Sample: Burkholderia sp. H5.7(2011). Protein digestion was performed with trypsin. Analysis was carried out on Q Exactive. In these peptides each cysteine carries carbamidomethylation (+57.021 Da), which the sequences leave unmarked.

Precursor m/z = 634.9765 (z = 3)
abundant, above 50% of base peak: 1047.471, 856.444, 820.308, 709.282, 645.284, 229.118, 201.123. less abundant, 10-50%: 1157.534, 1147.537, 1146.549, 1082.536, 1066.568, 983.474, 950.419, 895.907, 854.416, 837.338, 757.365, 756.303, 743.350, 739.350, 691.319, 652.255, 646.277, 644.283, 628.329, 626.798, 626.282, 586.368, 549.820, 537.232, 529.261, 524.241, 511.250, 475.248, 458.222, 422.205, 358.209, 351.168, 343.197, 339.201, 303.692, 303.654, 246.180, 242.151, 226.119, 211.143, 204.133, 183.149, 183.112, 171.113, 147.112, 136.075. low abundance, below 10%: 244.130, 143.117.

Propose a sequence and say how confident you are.
1) IDADDKVVPLQGDDAM[Oxidation]GK (0.99)

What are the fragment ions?
y1 147.112, internal PL-28 183.149, a2 201.123, y2 204.133, internal PL 211.143, b2 229.118, internal LQ 242.151, internal DK 244.130, internal PLQ 339.201, internal DKV 343.197, y3 351.168, y4-64 358.209, y4 422.205, internal DDKV 458.222, internal PLQGD 511.250, y10^2+ 524.241, y5 537.232, y7-64 645.284, y6 652.255, y7 709.282, b7-18 739.350, b7 757.365, y8-17 820.308, y8 837.338, b8 856.444, y9 950.419, y10-64 983.474, y10 1047.471, b10 1066.568, y11 1146.549

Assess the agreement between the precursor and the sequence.
+1.9 ppm, based on a calculated m/z of 634.9753.

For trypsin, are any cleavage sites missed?
1, C-terminal to K6.

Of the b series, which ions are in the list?
b2, b7, b8 and b10.